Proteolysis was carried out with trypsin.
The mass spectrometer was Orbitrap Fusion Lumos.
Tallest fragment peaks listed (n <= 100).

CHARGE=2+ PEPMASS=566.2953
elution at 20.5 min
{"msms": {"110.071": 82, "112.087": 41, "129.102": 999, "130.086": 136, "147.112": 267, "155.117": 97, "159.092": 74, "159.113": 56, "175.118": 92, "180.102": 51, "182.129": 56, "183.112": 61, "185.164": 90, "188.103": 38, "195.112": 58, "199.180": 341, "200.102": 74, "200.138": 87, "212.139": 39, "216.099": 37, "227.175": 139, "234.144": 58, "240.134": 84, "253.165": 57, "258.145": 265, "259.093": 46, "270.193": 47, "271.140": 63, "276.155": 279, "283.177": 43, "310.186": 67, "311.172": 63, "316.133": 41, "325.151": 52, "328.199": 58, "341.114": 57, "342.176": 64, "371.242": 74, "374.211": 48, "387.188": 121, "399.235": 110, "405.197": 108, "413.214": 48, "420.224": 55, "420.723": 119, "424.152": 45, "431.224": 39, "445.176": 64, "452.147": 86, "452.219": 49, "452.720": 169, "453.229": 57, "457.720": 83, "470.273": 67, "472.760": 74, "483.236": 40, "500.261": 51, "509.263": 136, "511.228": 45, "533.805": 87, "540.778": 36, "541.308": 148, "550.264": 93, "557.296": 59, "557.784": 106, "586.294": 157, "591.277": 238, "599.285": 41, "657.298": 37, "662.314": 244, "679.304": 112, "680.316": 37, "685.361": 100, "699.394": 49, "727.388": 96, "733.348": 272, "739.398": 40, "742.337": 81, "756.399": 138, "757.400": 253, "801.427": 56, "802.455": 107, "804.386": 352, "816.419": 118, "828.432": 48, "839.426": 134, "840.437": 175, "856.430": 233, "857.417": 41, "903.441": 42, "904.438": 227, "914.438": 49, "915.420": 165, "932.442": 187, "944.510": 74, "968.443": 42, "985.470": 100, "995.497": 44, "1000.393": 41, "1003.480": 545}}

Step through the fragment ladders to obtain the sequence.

Converting the precursor at m/z 566.2953 (2+) to neutral mass gives 1130.576 Da.

Reading from the C-terminal end, the y series starts at water plus a proton (19.018):
y1 147.112: +128.094 = K
y2 276.155: +129.043 = E
y3 405.197: +129.042 = E
y4 591.277: +186.080 = W
y5 662.314: +71.037 = A
y6 733.348: +71.034 = A
y7 804.386: +71.038 = A
y8 932.442: +128.056 = Q
y9 1003.480: +71.038 = A
End of the y ladder to MH+: 128.10 = K

b ladder (N-terminus first), start = proton (1.007):
b2 200.138: +199.131 = possibly A + K (order not shown)
b3 328.199: +128.061 = Q
b4 399.235: +71.036 = A
b5 470.273: +71.038 = A
b6 541.308: +71.035 = A
b7 727.388: +186.080 = W
b8 856.430: +129.042 = E
b9 985.470: +129.040 = E
Going from the last b ion to the whole peptide (MH+ minus water): 128.10 = K

Assigned peptide KAQAAAWEEK, theoretical mass 1130.572 Da.

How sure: 99%
Annotated peaks: 129.102 y1-H2O, 1003.480 y9, 804.386 y7, 276.155 y2, 733.348 y6, 147.112 y1, 258.145 y2-H2O, 662.314 y5, 591.277 y4, 856.430 b8, 932.442 y8, 915.420 y8-NH3, 541.308 b6, 130.086 y1-NH3, 387.188 y3-H2O, 399.235 b4, 405.197 y3, 557.784 parent-NH3 2+, 985.470 b9, 727.388 b7, 200.138 b2, 457.720 y8-H2O 2+, 371.242 a4, 159.092 immonium W, 200.102 internal AQ, 310.186 b3-H2O, 470.273 b5, 342.176 internal AQAA, 311.172 b3-NH3, 271.140 internal AQA, 183.112 b2-NH3, 328.199 b3, 182.129 b2-H2O, 699.394 a7, 914.438 y8-H2O, 828.432 a8, 259.093 internal EE, 968.443 b9-NH3